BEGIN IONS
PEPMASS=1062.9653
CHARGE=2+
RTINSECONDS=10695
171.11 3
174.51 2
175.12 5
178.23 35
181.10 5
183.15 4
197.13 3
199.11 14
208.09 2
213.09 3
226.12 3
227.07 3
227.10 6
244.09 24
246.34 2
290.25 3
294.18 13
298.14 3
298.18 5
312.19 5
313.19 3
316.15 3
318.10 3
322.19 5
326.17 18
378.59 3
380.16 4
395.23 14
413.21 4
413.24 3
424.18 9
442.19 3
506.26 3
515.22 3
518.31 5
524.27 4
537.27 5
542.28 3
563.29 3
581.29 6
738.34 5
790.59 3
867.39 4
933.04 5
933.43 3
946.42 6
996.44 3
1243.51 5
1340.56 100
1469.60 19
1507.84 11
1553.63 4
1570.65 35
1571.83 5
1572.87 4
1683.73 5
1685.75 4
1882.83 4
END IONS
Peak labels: 171.11: int PT-CO, 175.12: y1, 181.10: int PT-H2O, 197.13: int PV, 199.11: int PT, 226.12: int QP, 227.07: b2-NH3, 227.10: int EP, 244.09: b2, 294.18: int PTL-H2O, 312.19: int PTL, 322.19: y2, 413.24: int PTLT, 424.18: b4-H2O, 442.19: b4, 518.31: y4, 537.27: b5-H2O, 542.28: int PTLTE, 738.34: y6, 867.39: y7, 996.44: y17-H2O 2+, 1243.51: y10, 1340.56: y11, 1469.60: y12, 1553.63: y13-NH3, 1570.65: y13, 1683.73: y14
Best match: DQPTLTEPC[Methylthio]VQEAC[Methylthio]PVFR
How sure: firm, 99%
PTMs: methylthio (MMTS) blocking on C9 and methylthio (MMTS) blocking on C14
Chemical formula: C89H141N23O29S4
Calculated monoisotopic mass: 2123.9148 Da
Precursor error: +0.6 ppm
Intensity explained: 63%
Bonds covered: 11 of 17
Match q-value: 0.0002
From protein: Papilin (Papln, Q9EPX2)
Protein positions: 468-485
Protein's organism: Mus musculus
Precursor neutral mass: 2123.916 Da

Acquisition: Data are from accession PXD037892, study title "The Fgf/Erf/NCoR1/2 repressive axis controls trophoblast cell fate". The sample derives from Mus musculus. Proteolytic enzyme: trypsin. Ion dissociation was performed by HCD.